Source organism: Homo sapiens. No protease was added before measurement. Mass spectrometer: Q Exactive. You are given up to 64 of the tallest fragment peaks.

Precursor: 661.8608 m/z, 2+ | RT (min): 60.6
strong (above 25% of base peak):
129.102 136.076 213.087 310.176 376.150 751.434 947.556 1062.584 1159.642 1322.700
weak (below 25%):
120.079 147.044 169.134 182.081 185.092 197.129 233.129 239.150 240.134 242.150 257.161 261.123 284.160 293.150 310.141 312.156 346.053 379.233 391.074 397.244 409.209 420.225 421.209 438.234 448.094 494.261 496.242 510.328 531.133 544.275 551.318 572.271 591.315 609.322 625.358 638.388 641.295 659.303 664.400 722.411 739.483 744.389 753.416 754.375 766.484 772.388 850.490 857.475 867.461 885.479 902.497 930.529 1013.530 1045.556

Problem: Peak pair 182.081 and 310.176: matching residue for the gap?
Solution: The spacing of 128.095 matches lysine (K), whose residue mass is 128.095.

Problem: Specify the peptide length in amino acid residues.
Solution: The peptide has 11 residues.

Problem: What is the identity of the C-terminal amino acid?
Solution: That is tyrosine (Y).

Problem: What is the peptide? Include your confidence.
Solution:
1. YPDPVSIIQKY (prob. 99%)

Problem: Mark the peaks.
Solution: 136.076 is Imm-Y, 169.134 is internal PV-CO, 182.081 is y1, 185.092 is internal PD-CO, 197.129 is internal PV, 213.087 is internal PD, 233.129 is a2, 242.150 is internal IQ, 257.161 is internal QK, 261.123 is b2, 284.160 is internal PVS, 293.150 is y2-NH3, 310.141 is internal PDP, 310.176 is y2, 312.156 is internal DPV, 376.150 is b3, 397.244 is internal PVSI, 409.209 is internal PDPV, 420.225 is y3-H2O, 421.209 is y3-NH3, 438.234 is y3, 496.242 is internal PDPVS, 510.328 is internal PVSII, 544.275 is a5, 551.318 is y4, 572.271 is b5, 609.322 is internal PDPVSI, 638.388 is internal PVSIIQ, 641.295 is b6-H2O, 659.303 is b6, 664.400 is y5, 744.389 is a7, 751.434 is y6, 754.375 is b7-H2O, 772.388 is b7, 857.475 is a8, 867.461 is b8-H2O, 885.479 is b8, 930.529 is y8-NH3, 947.556 is y8, 1013.530 is b9, 1045.556 is y9-NH3, 1062.584 is y9, 1159.642 is y10, 1322.700 is prec

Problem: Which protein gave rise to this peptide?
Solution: Isoleucine--tRNA ligase, cytoplasmic (IARS1, P41252), residues 608 to 618.

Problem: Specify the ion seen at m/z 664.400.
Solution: At m/z 664.400 the ion is y5, which denotes the last 5 residues (IIQKY), charge 1+.

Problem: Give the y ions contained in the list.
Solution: y1, y2, y3, y4, y5, y6, y8, y9 and y10.